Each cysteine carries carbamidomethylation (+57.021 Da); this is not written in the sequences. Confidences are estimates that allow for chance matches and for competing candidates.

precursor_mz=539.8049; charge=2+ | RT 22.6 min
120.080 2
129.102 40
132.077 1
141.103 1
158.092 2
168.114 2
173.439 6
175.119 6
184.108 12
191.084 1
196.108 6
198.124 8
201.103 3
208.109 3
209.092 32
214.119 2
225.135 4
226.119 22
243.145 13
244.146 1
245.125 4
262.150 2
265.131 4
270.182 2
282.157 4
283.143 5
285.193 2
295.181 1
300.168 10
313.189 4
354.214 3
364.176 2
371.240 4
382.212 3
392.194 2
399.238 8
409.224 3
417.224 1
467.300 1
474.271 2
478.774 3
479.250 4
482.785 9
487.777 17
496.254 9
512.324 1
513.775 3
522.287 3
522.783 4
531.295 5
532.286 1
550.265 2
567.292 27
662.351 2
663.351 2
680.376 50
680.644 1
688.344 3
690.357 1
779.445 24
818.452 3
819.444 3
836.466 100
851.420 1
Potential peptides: {"NKGVIASFSR": "very high, 99%"}
Formula: C47H79N15O14
Theoretical neutral mass: 1077.5931 Da
Precursor error: +2.0 ppm
Cleavages seen: 9 of 9
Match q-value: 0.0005
Protein: Fructose-bisphosphate aldolase class 1 (fda, Q8RGH3)
Species: Fusobacterium nucleatum
Measured neutral mass: 1077.595 Da
Residues the ladder does not order: none
Peak assignments: imm(F) = 120.080 | y1-NH3 = 158.092 | y1 = 175.119 | b2-H2O = 225.135 | b2-NH3 = 226.119 | b2 = 243.145 | y2-NH3 = 245.125 | y2 = 262.150 | internal-GVI = 270.182 | b3-H2O = 282.157 | b3-NH3 = 283.143 | internal-KGV = 285.193 | b3 = 300.168 | a4 = 371.240 | b4-NH3 = 382.212 | y3-NH3 = 392.194 | b4 = 399.238 | y3 = 409.224 | y9-NH3^2 = 474.271 | y9^2 = 482.785 | y4 = 496.254 | b5 = 512.324 | precursor-NH3^2 = 531.295 | y5-NH3 = 550.265 | y5 = 567.292 | y6-NH3 = 663.351 | y6 = 680.376 | y7 = 779.445 | y8-H2O = 818.452 | y8-NH3 = 819.444 | y8 = 836.466

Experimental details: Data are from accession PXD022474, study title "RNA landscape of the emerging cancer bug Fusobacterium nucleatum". Source organism: Fusobacterium nucleatum subsp. nucleatum ATCC 23726. The study maps the RNA landscape of Fusobacterium nucleatum and tests the regulatory sRNA FoxI by proteomics. Total protein or outer membrane fractions were analysed from bacteria carrying an empty vector, a FoxI overexpression plasmid, or a plasmid expressing the mutant FoxI-3C, with a gel region of interest analysed. Experimental condition: strain: ATCC 23726. Protease: trypsin. How were the spectra acquired? On Orbitrap Fusion, using HCD.